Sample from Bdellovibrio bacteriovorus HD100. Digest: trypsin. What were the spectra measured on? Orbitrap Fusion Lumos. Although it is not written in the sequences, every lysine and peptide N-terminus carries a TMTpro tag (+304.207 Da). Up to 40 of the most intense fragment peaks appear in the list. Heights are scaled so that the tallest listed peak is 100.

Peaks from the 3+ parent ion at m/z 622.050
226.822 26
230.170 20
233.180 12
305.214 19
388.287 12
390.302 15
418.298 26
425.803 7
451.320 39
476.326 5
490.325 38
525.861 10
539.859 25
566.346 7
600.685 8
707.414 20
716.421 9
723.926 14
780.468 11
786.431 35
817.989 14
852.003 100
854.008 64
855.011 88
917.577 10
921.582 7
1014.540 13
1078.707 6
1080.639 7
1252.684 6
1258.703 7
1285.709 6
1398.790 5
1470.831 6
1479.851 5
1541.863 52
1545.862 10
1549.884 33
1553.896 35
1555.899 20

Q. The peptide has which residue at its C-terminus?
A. Residue: lysine (K).

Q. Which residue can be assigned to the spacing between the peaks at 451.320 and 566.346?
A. It works out to 115.026, which fits aspartate (D) (residue mass 115.027).

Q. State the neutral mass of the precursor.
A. Neutral mass: 1863.128 Da; formula: (m/z − 1.00728) × 3.

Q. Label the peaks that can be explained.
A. 451.32 y1; 566.35 y2; 786.43 y4; 1014.54 y6; 723.93 y7^2+; 418.30 b1; 425.80 b2^2+; 490.33 b3^2+; 1078.71 b4; 539.86 b4^2+; 707.41 b7^2+; 390.30 a1; 305.21 cleaved tag

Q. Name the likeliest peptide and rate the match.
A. IKEVYGDK, 99%